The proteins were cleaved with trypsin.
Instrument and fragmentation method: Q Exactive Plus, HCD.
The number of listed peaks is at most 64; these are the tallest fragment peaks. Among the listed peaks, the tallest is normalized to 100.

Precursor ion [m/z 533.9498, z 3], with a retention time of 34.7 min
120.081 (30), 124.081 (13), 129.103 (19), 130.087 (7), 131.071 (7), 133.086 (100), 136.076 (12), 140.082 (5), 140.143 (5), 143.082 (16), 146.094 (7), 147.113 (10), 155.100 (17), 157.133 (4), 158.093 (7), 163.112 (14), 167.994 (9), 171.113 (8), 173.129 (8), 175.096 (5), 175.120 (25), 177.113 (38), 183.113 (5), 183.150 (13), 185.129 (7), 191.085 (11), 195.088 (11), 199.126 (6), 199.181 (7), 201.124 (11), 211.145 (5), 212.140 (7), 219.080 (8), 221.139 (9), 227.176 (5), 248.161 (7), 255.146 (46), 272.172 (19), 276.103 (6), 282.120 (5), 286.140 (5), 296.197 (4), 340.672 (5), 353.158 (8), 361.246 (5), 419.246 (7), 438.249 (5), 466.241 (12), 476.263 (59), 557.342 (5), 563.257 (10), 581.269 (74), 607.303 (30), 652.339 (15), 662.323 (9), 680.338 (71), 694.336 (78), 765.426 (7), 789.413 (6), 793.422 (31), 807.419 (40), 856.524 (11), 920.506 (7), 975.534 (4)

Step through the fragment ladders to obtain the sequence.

Precursor: m/z 533.9498; charge: 3+; neutral mass: 1598.828 Da.

y ions in order from the C-terminus, measured from water plus a proton (19.018):
y1 175.120: +156.102 = R
y2 272.172: +97.052 = P
y4 476.263: +204.091 = a gap that may be F + G (this step gives no order)
y5 607.303: +131.040 = M
y6 694.336: +87.033 = S
y7 807.419: +113.083 = L/I
y8 920.506: +113.087 = L/I
From the last y ion to the intact peptide (MH+): 679.33 = a gap, left open

b series read N-terminus first; origin at a proton (1.007):
b2 195.088: +194.081 = a gap that may be G + H (this step gives no order)
b3 282.120: +87.032 = S
b4 353.158: +71.038 = A
b5 466.241: +113.083 = L/I
b6 581.269: +115.028 = D
b7 680.338: +99.069 = V
b8 793.422: +113.084 = L/I

Putting the steps together: (194.081 Da)SALDVLLSM(204.091 Da)PR. This is not a full sequence. I and L are not distinguished.

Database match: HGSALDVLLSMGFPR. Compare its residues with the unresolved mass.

194.081 = HG (calculated 194.080)
204.091 = GF (calculated 204.090)
Its calculated mass is 1598.824 Da, and the precursor gives 1598.828.

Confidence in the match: confident, 99%
Interpreted peaks: 120.081 imm. F, 157.133 internal AL-28, 158.093 y1-17, 173.129 internal LS-28, 175.120 y1, 183.113 internal LS-18, 185.129 internal AL, 191.085 internal SM-28, 195.088 b2, 199.181 internal LL-28, 201.124 internal LS, 219.080 internal SM, 227.176 internal LL, 255.146 y2-17, 272.172 y2, 276.103 internal SMG, 282.120 b3, 340.672 b7^2, 353.158 b4, 438.249 a5, 466.241 b5, 476.263 y4, 563.257 b6-18, 581.269 b6, 607.303 y5, 652.339 a7, 662.323 b7-18, 680.338 b7, 694.336 y6, 765.426 a8, 789.413 y7-18, 793.422 b8, 807.419 y7, 920.506 y8, 975.534 b10-18